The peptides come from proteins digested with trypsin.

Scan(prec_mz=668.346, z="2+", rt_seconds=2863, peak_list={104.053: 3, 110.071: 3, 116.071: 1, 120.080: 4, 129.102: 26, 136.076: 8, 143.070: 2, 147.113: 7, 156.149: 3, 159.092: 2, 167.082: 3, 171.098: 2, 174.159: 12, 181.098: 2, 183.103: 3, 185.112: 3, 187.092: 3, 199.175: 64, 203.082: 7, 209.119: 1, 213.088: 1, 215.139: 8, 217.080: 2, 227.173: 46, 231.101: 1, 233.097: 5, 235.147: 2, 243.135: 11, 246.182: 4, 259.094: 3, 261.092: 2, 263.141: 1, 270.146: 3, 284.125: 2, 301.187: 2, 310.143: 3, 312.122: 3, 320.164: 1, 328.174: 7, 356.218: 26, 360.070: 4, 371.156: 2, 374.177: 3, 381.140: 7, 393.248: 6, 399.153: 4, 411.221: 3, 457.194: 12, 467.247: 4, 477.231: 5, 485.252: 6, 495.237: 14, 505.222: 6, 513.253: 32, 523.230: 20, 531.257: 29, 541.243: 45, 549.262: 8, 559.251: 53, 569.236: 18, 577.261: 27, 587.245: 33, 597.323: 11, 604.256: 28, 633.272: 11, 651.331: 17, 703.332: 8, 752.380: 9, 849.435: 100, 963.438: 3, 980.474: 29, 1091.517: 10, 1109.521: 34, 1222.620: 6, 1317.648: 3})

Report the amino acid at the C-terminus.
Lysine, i.e. K.

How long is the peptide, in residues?
11 amino acid residues.

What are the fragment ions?
147.113 (y1 +K), 246.182 (y2 +V), 393.248 (y3 +F), 651.331 (y5 +EE), 752.380 (y6 +T), 849.435 (y7 +P), 980.474 (y8 +M), 1109.521 (y9 +E), 1222.620 (y10 +L), 227.173 (b2 +LL), 356.218 (b3 +E), 129.102 (y1-H2O), 963.438 (y8-NH3), 1091.517 (y9-H2O), 374.177 (int. LEM), 457.194 (int. PTEE), 703.332 (int. PTEEFV), 104.053 (M immonium), 120.080 (F immonium)

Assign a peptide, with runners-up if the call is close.
1) LLEMPTEEFVK	99%

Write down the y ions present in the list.
y1, y2, y3, y5, y6, y7, y8, y9 and y10.